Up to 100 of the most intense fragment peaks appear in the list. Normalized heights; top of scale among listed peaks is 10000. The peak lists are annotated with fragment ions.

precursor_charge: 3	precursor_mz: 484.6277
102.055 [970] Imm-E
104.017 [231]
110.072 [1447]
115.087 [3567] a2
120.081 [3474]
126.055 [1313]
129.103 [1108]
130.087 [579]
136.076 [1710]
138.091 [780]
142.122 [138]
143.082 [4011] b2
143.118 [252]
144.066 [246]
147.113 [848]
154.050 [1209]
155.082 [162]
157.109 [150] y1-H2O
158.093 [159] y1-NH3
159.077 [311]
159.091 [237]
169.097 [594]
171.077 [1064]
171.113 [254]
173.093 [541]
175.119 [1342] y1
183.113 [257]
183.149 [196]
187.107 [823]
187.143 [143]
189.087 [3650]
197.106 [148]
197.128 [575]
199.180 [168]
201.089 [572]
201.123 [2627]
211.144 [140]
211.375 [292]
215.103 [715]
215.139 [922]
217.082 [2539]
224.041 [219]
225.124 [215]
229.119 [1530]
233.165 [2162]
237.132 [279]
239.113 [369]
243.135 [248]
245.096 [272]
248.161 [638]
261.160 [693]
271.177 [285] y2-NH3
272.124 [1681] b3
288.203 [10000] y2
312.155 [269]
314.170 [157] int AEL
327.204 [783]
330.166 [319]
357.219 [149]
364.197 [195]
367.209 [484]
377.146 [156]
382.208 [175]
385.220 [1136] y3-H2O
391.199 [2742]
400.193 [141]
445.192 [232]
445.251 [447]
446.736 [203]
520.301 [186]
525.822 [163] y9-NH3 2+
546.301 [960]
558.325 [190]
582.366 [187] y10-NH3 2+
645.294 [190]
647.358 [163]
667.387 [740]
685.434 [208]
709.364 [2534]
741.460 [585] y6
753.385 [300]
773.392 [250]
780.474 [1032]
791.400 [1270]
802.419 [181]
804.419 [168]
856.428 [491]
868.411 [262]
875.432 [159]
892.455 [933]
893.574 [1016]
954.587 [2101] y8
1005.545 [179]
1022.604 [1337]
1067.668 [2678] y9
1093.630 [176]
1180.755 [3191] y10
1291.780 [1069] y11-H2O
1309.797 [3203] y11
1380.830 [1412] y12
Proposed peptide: AAELLGRPLKDLR
Estimated confidence: 99%
Modified residues: none | Chemical formula: C64H114N20O18 | Monoisotopic mass: 1450.8620 Da | Precursor error: -0.5 ppm | Matched intensity: 40% | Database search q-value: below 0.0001 | Protein match: Acetate kinase (ackA, P37877) | Order taken from the database: G6-R7, P8-D11

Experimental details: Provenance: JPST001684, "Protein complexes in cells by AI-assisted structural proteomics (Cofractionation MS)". The sample was sourced from Bacillus subtilis subsp. subtilis str. 168. The sample: strain: 168. The peptides come from proteins digested with trypsin. Instrument of acquisition: Q Exactive.